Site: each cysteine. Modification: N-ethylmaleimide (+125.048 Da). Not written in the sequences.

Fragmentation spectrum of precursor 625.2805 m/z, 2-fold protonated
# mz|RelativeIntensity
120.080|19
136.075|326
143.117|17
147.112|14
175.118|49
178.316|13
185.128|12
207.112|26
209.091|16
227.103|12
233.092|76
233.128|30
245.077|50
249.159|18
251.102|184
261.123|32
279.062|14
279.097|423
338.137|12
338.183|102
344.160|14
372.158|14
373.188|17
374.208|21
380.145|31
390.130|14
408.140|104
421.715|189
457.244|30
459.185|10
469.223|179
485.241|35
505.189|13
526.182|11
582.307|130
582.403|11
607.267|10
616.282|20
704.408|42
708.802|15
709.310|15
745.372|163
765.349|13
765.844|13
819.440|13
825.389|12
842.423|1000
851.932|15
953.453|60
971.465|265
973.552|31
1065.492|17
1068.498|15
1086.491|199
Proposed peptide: YDEPYLMYR (99%)
Chemical formula: C58H80N12O17S | Monoisotopic mass: 1248.5485 Da | Precursor mass error: -1.6 ppm | Backbone bonds with an ion: 8 of 8 | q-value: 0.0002 | Neutral mass: 1248.546 Da
Assigned peaks:
- y(1), 175.118
- y(2), 338.183
- y(3), 469.223
- y(4), 582.307
- y(5), 745.372
- y(5)++, 373.188
- y(6), 842.423
- y(6)++, 421.715
- y(7), 971.465
- y(8), 1086.491
- b(2), 279.097
- b(3), 408.140
- b(4), 505.189
- y(6)-NH3, 825.389
- y(7)-H2O, 953.453
- b(3)-H2O, 390.130
- a(2), 251.102
- a(3), 380.145
- prec-H2O++, 616.282
- int(EP-H2O), 209.091
- int(EP), 227.103
- int(PY-CO), 233.128
- int(DE), 245.077
- int(PY), 261.123
- int(PYL), 374.208
- imm. Y, 136.075

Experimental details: The study covers Yarrowia lipolytica and Rhodotorula toruloides. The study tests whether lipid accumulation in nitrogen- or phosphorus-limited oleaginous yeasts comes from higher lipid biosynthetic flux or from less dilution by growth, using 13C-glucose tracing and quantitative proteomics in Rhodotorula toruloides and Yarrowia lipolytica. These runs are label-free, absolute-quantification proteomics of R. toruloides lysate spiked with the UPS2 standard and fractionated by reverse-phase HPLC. Experimental condition: strain: IFO0880; material: cells; method: label-free data-dependent acquisition, Orbitrap Fusion Lumos. The proteins had been digested by trypsin. The fragmentation method was HCD.